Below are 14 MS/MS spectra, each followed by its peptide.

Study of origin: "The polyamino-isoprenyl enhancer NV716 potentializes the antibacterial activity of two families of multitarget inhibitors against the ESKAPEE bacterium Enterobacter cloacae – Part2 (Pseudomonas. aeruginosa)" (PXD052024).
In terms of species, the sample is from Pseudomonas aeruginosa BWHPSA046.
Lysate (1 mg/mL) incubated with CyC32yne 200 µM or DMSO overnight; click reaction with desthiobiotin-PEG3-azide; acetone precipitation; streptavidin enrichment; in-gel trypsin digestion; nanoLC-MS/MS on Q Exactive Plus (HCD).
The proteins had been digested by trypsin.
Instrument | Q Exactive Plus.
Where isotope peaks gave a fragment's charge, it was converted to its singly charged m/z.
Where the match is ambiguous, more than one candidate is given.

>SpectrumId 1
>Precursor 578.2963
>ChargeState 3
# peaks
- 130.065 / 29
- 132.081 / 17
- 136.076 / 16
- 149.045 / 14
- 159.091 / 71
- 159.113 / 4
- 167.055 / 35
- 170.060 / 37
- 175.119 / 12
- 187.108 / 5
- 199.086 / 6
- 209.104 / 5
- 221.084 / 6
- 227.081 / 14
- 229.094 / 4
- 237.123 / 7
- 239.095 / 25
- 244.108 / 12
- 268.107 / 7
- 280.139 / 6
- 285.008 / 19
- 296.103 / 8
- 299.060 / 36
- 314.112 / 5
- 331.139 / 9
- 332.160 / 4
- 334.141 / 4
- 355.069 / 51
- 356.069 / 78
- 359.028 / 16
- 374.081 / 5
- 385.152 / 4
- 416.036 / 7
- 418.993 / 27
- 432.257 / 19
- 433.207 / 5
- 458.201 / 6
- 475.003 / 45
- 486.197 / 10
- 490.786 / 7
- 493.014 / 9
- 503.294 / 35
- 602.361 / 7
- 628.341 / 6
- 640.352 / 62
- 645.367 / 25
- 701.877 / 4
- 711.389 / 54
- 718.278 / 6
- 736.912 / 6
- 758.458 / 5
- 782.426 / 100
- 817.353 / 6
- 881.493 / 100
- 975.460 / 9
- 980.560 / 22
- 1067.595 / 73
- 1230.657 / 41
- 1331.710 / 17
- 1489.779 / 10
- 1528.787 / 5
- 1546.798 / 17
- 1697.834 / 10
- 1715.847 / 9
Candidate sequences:
1. WGSATYSVVAAHAGTVR	confident
Precursor mass error: -1.3 ppm | Species: Pseudomonas aeruginosa | Stretches of unproven order: G14-V16
What each peak is: 136.08 -> Imm-Y, 159.09 -> Imm-W, 159.11 -> internal SV-CO, 175.12 -> y1, 187.11 -> internal SV, 209.10 -> internal AH, 244.11 -> b2, 280.14 -> internal AAH, 331.14 -> b3, 432.26 -> y4, 490.79 -> y10 2+, 503.29 -> y5, 640.35 -> y6, 701.88 -> y14 2+, 711.39 -> y7, 782.43 -> y8, 881.49 -> y9, 980.56 -> y10, 1067.60 -> y11, 1230.66 -> y12, 1331.71 -> y13, 1489.78 -> y15, 1528.79 -> y16-H2O, 1546.80 -> y16

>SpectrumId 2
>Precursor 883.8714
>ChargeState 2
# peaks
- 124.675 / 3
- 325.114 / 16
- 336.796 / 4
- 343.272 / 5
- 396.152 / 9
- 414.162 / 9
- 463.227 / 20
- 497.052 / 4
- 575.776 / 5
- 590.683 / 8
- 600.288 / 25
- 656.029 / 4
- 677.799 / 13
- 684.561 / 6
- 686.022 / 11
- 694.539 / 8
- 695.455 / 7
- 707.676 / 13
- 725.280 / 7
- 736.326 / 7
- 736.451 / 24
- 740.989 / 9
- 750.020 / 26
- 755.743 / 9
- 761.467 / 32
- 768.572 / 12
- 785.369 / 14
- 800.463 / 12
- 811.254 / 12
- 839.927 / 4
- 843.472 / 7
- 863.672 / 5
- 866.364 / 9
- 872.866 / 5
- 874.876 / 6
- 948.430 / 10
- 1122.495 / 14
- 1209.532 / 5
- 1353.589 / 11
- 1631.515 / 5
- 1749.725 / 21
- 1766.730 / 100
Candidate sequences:
1. [Gln->pyro-Glu]-QGSSAGSSSSYGQHGSGSR	probable
Precursor mass error: +1.7 ppm | Species: Homo sapiens | Stretches of unproven order: Q1-A5, G6-S7, G12-Q13, G15-R19
What each peak is: 325.11 -> b4-H2O, 396.15 -> b5-H2O, 414.16 -> b5, 463.23 -> y5, 600.29 -> y6, 785.37 -> y8, 874.88 -> p-H2O 2+, 948.43 -> y9, 1122.50 -> y11, 1209.53 -> y12, 1353.59 -> y14, 1766.73 -> p

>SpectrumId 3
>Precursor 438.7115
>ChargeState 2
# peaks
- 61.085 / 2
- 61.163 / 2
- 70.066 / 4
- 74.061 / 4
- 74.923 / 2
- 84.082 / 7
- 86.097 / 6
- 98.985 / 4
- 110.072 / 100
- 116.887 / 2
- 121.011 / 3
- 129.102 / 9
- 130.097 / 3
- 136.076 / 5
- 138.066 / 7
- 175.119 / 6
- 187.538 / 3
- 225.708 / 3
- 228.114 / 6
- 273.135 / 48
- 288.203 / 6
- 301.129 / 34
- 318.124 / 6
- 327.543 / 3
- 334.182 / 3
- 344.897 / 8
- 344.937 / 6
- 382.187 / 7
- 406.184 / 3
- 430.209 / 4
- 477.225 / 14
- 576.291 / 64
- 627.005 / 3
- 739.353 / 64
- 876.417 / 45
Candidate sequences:
1. HYVAAC[Carbamidomethyl]R	confident
Precursor mass error: +1.4 ppm | Stretches of unproven order: A5-C6
What each peak is: 110.07 -> Imm-H, 136.08 -> Imm-Y, 175.12 -> y1, 273.14 -> a2, 301.13 -> b2, 318.12 -> y2-NH3, 382.19 -> b3-H2O, 406.18 -> y3, 477.23 -> y4, 576.29 -> y5, 739.35 -> y6, 876.42 -> p

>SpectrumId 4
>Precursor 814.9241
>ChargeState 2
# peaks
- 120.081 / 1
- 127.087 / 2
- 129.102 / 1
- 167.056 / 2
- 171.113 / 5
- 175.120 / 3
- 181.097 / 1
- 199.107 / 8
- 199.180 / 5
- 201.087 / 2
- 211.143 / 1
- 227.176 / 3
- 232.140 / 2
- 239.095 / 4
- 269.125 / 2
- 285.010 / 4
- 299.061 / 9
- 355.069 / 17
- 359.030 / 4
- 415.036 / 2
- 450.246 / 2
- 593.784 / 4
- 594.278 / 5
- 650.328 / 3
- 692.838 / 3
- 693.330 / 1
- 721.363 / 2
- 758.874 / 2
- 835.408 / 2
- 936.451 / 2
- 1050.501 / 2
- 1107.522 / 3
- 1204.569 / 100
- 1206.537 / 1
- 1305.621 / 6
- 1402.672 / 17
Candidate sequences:
1. LLPTPGNTNAAEAFGR	confident
Precursor mass error: +1.1 ppm | Species: Pseudomonas aeruginosa | Stretches of unproven order: A11-E12, A13-F14
What each peak is: 120.08 -> Imm-F, 171.11 -> internal PT-CO, 175.12 -> y1, 181.10 -> internal PT-H2O, 199.11 -> internal PT, 199.18 -> a2, 201.09 -> internal AE, 211.14 -> internal LP, 227.18 -> b2, 232.14 -> y2, 269.13 -> internal PGN, 450.25 -> y4, 593.78 -> y12-H2O 2+, 594.28 -> y12-NH3 2+, 650.33 -> y6, 692.84 -> y14-H2O 2+, 693.33 -> y14-NH3 2+, 721.36 -> y7, 835.41 -> y8, 936.45 -> y9, 1050.50 -> y10, 1107.52 -> y11, 1204.57 -> y12, 1305.62 -> y13, 1402.67 -> y14

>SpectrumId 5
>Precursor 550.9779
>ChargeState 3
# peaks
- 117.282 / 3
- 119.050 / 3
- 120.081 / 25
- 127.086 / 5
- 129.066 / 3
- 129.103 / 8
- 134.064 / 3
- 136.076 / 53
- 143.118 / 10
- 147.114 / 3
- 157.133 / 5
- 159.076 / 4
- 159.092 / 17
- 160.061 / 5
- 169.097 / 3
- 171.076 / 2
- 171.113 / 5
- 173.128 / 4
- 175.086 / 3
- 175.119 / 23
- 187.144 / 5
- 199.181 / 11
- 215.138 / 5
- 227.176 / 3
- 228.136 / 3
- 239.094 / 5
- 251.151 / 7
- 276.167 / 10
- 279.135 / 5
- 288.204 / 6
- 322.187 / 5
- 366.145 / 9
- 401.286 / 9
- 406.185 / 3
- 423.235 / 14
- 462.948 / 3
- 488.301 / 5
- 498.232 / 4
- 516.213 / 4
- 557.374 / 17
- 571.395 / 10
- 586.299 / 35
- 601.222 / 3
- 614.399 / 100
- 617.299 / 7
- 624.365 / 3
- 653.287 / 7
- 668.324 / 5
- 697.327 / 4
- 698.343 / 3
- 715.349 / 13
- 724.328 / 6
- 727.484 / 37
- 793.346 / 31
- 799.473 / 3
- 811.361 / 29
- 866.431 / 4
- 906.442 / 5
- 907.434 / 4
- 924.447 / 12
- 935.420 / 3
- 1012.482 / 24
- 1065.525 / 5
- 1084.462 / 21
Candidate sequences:
1. LHASEDASLIGGVIIR	confident
Precursor mass error: +1.1 ppm | Species: Pseudomonas aeruginosa | Stretches of unproven order: L1-H2, S4-D6, G12-V13
What each peak is: 143.12 -> internal IG-CO, 159.08 -> internal AS, 171.11 -> internal IG, 175.12 -> y1, 199.18 -> internal LI-CO, 227.18 -> internal LI, 228.14 -> internal IGG, 251.15 -> b2, 288.20 -> y2, 322.19 -> b3, 401.29 -> y3, 406.19 -> b8 2+, 557.37 -> y5, 614.40 -> y6, 653.29 -> b6, 724.33 -> b7, 727.48 -> y7, 793.35 -> b8-H2O, 811.36 -> b8, 906.44 -> b9-H2O, 924.45 -> b9

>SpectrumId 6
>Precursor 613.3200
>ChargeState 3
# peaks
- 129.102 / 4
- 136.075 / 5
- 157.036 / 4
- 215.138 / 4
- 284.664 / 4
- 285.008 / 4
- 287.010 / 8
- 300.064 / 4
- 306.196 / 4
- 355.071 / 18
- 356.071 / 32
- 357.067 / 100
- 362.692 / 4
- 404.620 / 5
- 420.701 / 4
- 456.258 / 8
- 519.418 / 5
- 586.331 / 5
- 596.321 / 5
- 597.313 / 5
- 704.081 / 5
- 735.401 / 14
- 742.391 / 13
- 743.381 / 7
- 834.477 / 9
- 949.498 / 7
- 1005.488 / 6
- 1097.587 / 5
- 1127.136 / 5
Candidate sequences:
1. RAVEGTQFDVLNDVFK	probable
Precursor mass error: +0.6 ppm | Species: Pseudomonas aeruginosa | Stretches of unproven order: R1-E4, G5-Q7, L11-K16
What each peak is: 129.10 -> y1-H2O, 362.69 -> b7-H2O 2+, 456.26 -> b4, 596.32 -> b6-H2O, 735.40 -> y6, 742.39 -> b7, 834.48 -> y7, 949.50 -> y8

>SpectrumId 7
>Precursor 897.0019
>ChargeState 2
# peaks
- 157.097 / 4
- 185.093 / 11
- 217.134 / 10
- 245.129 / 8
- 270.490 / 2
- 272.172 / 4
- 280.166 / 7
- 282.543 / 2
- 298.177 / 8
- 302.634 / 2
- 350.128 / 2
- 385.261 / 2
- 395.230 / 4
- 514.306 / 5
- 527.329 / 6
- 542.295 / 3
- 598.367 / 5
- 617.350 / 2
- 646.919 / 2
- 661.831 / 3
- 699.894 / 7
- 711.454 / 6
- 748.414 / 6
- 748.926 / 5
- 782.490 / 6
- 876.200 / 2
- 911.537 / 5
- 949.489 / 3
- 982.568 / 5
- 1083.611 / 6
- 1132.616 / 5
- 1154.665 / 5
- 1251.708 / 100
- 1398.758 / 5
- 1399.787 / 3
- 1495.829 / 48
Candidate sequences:
1. SPLPFPATAEALAAALPR	confident
Precursor mass error: +0.5 ppm | Stretches of unproven order: S1-P2, P17-R18
What each peak is: 157.10 -> a2, 185.09 -> b2, 217.13 -> internal PF-CO, 245.13 -> internal PF, 272.17 -> y2, 280.17 -> b3-H2O, 298.18 -> b3, 385.26 -> y3, 395.23 -> b4, 514.31 -> a5, 527.33 -> y5, 542.30 -> b5, 598.37 -> y6, 617.35 -> y13-H2O 2+, 699.89 -> y14 2+, 711.45 -> y7, 748.41 -> y15 2+, 782.49 -> y8, 911.54 -> y9, 982.57 -> y10, 1083.61 -> y11, 1154.67 -> y12, 1251.71 -> y13, 1398.76 -> y14, 1495.83 -> y15

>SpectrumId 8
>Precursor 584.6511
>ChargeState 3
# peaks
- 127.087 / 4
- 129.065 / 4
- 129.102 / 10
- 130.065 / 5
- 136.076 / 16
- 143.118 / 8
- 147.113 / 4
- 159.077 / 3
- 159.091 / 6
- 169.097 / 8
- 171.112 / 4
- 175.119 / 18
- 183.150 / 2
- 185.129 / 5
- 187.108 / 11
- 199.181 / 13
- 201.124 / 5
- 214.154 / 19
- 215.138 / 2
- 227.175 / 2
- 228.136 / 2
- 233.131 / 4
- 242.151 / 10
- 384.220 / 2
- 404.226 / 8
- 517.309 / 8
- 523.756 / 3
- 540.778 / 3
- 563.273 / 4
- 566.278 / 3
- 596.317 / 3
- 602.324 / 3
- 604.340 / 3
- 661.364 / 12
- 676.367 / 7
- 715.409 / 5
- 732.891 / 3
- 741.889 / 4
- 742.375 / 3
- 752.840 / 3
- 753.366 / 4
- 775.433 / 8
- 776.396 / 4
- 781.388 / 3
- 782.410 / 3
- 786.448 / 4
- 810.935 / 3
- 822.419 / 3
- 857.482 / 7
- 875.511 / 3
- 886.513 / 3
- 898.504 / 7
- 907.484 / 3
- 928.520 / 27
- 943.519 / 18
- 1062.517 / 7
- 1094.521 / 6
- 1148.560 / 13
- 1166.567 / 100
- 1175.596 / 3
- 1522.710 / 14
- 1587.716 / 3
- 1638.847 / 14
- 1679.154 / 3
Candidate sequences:
1. LGVGLHLGQTDGSLSAAR	confident
Precursor mass error: -0.6 ppm | Species: Pseudomonas aeruginosa | Stretches of unproven order: G4-H6, G8-Q9, S15-A17
What each peak is: 143.12 -> a2, 171.11 -> b2, 175.12 -> y1, 404.23 -> y4, 517.31 -> y5, 604.34 -> y6, 661.36 -> y7, 732.89 -> y15-H2O 2+, 741.89 -> y15 2+, 776.40 -> y8, 782.41 -> y16-H2O 2+, 810.94 -> y17-H2O 2+, 875.51 -> b9, 1062.52 -> y11, 1175.60 -> y12, 1638.85 -> y17

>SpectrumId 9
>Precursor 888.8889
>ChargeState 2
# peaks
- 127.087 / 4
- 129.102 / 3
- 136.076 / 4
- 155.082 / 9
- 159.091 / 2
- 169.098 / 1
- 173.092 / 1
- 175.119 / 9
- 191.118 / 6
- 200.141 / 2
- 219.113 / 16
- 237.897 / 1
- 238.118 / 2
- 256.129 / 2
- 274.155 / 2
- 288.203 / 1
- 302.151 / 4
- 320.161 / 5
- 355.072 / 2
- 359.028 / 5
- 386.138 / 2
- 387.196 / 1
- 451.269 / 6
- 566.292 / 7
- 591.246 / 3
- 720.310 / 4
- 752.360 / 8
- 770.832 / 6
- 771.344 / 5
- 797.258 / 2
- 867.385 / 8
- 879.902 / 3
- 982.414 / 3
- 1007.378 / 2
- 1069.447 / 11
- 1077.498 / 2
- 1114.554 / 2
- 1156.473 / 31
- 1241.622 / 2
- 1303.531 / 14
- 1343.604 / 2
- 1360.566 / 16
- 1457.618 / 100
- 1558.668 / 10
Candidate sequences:
1. FATPGFSSDDADDLYR	confident
Precursor mass error: -0.3 ppm | Stretches of unproven order: F1-A2, A11-D12, L14-Y15
What each peak is: 127.09 -> internal PG-CO, 136.08 -> Imm-Y, 155.08 -> internal PG, 173.09 -> internal AT, 175.12 -> y1, 191.12 -> a2, 219.11 -> b2, 238.12 -> internal TPG-H2O, 256.13 -> internal TPG, 302.15 -> b3-H2O, 320.16 -> b3, 451.27 -> y3, 566.29 -> y4, 591.25 -> internal PGFSSD, 720.31 -> y13-H2O 2+, 752.36 -> y6, 770.83 -> y14-H2O 2+, 867.39 -> y7, 982.41 -> y8, 1069.45 -> y9, 1156.47 -> y10, 1303.53 -> y11, 1360.57 -> y12, 1457.62 -> y13, 1558.67 -> y14

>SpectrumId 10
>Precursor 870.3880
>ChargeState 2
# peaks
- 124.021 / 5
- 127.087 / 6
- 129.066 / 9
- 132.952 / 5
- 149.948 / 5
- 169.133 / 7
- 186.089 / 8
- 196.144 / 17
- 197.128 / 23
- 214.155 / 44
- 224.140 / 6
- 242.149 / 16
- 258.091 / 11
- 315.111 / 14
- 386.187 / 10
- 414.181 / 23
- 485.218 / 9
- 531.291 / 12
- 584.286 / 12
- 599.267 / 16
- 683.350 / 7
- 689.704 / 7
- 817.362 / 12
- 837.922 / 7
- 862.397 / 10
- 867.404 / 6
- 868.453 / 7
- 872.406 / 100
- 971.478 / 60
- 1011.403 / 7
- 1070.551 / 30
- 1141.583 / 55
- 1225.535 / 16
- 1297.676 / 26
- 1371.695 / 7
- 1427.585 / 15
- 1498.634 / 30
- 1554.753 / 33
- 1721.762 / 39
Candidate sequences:
1. QIASDTLDRYEEDNA	probable
Precursor mass error: -1.8 ppm | Stretches of unproven order: Q1-I2, S4-D5, T6-L7, D8-A15
What each peak is: 186.09 -> y2-H2O, 214.16 -> a2, 224.14 -> b2-H2O, 242.15 -> b2, 599.27 -> b6-NH3, 817.36 -> b14-NH3 2+, 1011.40 -> y8, 1225.54 -> y10, 1427.59 -> y12, 1498.63 -> y13

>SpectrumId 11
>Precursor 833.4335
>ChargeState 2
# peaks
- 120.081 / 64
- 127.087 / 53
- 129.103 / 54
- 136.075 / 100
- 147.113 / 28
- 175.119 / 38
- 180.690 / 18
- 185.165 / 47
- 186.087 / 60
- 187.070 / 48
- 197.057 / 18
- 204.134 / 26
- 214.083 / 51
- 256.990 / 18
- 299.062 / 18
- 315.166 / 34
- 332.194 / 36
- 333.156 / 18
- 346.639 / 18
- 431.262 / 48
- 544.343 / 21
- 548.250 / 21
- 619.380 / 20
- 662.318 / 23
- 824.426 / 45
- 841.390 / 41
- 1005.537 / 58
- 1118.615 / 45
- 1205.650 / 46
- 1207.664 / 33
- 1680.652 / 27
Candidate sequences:
1. QFGQSIGEFQLVQGK	confident
Precursor mass error: +0.1 ppm | Stretches of unproven order: Q1-G3, G7-Q10
What each peak is: 120.08 -> Imm-F, 129.10 -> y1-H2O, 147.11 -> y1, 186.09 -> internal GQ, 187.07 -> internal GE, 204.13 -> y2, 315.17 -> y3-NH3, 332.19 -> y3, 333.16 -> b3, 431.26 -> y4, 544.34 -> y5, 548.25 -> b5, 824.43 -> p-H2O 2+, 1005.54 -> y9, 1118.62 -> y10, 1205.65 -> y11

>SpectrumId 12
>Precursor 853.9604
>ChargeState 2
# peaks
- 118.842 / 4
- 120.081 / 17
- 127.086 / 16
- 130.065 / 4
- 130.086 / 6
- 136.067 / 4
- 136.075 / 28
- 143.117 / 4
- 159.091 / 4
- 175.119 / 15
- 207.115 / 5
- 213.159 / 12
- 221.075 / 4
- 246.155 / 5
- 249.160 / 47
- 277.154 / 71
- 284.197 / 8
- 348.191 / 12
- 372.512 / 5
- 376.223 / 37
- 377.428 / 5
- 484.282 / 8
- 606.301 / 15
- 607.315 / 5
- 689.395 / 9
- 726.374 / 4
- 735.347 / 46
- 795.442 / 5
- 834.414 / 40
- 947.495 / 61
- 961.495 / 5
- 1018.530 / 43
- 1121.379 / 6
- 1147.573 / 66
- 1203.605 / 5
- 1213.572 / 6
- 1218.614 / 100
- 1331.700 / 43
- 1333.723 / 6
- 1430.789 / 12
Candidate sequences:
1. YLVLAEALVESC[Carbamidomethyl]LAR	confident
Precursor mass error: -0.6 ppm | Species: Pseudomonas aeruginosa | Stretches of unproven order: Y1-L2, S11-L13
What each peak is: 136.08 -> Imm-Y, 175.12 -> y1, 213.16 -> internal LV, 246.16 -> y2, 249.16 -> a2, 277.15 -> b2, 284.20 -> internal VLA, 376.22 -> b3, 606.30 -> y5, 689.40 -> b6, 735.35 -> y6, 834.41 -> y7, 947.50 -> y8, 1018.53 -> y9, 1147.57 -> y10, 1218.61 -> y11, 1331.70 -> y12

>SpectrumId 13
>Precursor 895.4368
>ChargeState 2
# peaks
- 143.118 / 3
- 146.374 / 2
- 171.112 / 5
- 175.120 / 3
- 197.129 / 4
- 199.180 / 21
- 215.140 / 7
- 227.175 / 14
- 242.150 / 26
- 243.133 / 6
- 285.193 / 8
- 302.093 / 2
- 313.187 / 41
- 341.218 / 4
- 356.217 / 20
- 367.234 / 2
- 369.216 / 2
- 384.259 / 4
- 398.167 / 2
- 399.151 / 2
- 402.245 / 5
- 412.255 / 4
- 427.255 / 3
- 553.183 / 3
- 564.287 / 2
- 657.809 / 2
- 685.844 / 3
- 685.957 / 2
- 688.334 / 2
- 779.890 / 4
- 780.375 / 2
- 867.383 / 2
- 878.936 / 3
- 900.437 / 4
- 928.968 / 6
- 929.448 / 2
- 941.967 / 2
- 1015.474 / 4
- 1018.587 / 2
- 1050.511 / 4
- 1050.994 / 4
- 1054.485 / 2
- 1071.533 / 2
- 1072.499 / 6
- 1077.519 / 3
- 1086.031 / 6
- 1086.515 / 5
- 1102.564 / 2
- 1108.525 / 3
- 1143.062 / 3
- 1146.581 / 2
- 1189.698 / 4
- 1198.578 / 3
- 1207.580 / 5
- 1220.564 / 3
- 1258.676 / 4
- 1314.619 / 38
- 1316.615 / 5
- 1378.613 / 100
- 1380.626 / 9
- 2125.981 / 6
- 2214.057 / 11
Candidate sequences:
1. AVAAVPGEDLSSEEM[Oxidation]IR	probable
Precursor mass error: +1.5 ppm | Species: Pseudomonas aeruginosa | Stretches of unproven order: A1-V2, P6-L10, S11-I16
What each peak is: 143.12 -> a2, 171.11 -> b2, 175.12 -> y1, 242.15 -> b3, 285.19 -> a4, 313.19 -> b4, 341.22 -> internal VAAV, 384.26 -> a5, 399.15 -> internal PGED, 412.26 -> b5, 867.38 -> y7, 1314.62 -> y12-CH4SO, 1378.61 -> y12

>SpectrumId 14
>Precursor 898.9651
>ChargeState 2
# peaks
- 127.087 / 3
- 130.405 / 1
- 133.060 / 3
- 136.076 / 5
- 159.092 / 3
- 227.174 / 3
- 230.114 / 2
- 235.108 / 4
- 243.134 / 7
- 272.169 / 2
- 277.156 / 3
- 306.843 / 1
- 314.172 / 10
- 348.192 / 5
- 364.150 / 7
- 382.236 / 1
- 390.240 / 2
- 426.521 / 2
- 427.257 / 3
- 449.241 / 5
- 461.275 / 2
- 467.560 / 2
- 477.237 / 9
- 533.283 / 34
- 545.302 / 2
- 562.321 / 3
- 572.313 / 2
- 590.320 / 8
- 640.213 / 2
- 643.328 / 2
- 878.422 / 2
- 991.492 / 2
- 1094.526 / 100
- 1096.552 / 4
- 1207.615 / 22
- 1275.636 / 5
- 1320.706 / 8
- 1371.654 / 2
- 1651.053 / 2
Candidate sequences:
1. IEAYLLPVSYDPFNR	probable
Precursor mass error: +0.6 ppm | Species: Pseudomonas aeruginosa | Stretches of unproven order: I1-E2, P7-D11, P12-R15
What each peak is: 136.08 -> Imm-Y, 227.17 -> internal LL, 235.11 -> internal AY, 243.13 -> b2, 277.16 -> internal YL, 314.17 -> b3, 348.19 -> internal AYL, 364.15 -> internal EAY, 390.24 -> internal YLL, 449.24 -> a4, 461.28 -> internal AYLL, 477.24 -> b4, 533.28 -> y4, 562.32 -> a5, 572.31 -> b5-H2O, 590.32 -> b5, 1094.53 -> y9, 1207.62 -> y10, 1320.71 -> y11